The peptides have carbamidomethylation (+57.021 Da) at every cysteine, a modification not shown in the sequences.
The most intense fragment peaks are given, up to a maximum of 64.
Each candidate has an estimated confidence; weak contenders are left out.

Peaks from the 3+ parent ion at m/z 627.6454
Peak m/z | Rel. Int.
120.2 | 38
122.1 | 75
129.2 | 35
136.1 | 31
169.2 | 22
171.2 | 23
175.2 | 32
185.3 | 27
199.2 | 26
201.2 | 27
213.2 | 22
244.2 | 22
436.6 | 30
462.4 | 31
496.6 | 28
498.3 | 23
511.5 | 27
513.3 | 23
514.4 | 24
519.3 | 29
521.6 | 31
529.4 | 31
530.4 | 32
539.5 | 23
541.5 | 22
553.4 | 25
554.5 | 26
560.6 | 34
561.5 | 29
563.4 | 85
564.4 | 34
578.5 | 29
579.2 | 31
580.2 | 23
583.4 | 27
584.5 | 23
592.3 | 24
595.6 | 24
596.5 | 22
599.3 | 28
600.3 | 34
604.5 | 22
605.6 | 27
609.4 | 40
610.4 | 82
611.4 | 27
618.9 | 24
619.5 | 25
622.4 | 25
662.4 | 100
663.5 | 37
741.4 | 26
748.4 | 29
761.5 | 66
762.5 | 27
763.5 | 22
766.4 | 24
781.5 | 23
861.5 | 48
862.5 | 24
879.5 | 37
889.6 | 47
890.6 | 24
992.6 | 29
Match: NRPSS[Phospho]GSLIQVVTTEGR
Probability correct: 45%
Not ruled out: NRPS[Phospho]SGSLIQVVTTEGR (confidence 40%); NRPSSGS[Phospho]LIQVVTTEGR (confidence 10%)
These differ only in where the modification sits.
Protein's organism: Homo sapiens
Assignments (best match): 662.4 y6, 563.4 y5, 610.4 b11 2+, 761.5 y7, 889.6 y8, 879.5 b8, 663.5 y6 M+1, 564.4 y5 M+1, 560.6 b10 2+, 175.2 y1, 462.4 y4, 136.1 b2 2+, 748.4 b7-H2O, 992.6 b9, 762.5 y7 M+1, 890.6 y8 M+1, 766.4 b7

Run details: Material from Homo sapiens was analysed. Sample details: material: formalin-fixed paraffin-embedded brain tissue; clinical group: normal brain. MS used: Orbitrap Fusion Lumos. MS2 resolution: low (0.5 m/z tolerance).